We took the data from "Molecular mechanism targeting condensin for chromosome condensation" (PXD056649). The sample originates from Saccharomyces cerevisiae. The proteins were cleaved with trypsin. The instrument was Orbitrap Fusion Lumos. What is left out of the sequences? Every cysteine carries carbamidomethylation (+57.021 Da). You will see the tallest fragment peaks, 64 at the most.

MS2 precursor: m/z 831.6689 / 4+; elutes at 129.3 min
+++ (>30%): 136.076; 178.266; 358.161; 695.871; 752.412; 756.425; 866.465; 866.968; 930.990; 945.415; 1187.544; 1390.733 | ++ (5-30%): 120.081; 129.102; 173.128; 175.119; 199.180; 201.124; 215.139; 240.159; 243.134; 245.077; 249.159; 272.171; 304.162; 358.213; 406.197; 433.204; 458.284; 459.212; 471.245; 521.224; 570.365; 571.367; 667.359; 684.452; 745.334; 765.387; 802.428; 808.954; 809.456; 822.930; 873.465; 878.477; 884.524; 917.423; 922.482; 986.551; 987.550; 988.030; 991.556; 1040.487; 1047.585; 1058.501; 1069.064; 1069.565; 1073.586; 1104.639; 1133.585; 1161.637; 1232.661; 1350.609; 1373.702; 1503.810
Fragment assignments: y6 at 756.43 | b9 at 945.42 | y13++ at 752.41 | y12 at 1390.73 | y12++ at 695.87 | y16++ at 930.99 | Y immonium at 136.08 | y15++ isotope at 866.97 | b11 at 1187.54 | int. LED at 358.16 | y15++ at 866.47 | y7 at 884.52 | int. LE at 243.13 | y9 at 1161.64 | y18++ isotope at 1069.57 | y14++ isotope at 809.46 | y10 at 1232.66 | y8 at 1047.59 | y19++ at 1133.59 | y18++ at 1069.06 | b10 at 1058.50 | y2 at 304.16 | y3 at 433.20 | y1 at 175.12 | b12 at 1350.61 | y11++ at 667.36 | y14++ at 808.95 | y13 at 1503.81 | int. YLED at 521.22 | int. LE-CO at 215.14 | y16-NH3++ at 922.48 | int. LEY at 406.20 | y12-NH3 at 1373.70 | b10-H2O at 1040.49 | int. ED at 245.08 | a9 at 917.42 | int. LEDI at 471.25
Suggested sequence: AEKESDDGLLEYLEDIIGTANYKPLIEER
Est. probability: 0.99
Modified residues: none
Elemental formula: C146H231N35O53
Monoisotopic mass: 3322.6456 Da
Mass error: +0.3 ppm
Species: Saccharomyces cerevisiae
Residues whose order the peaks leave open: A1-L9, P24-I26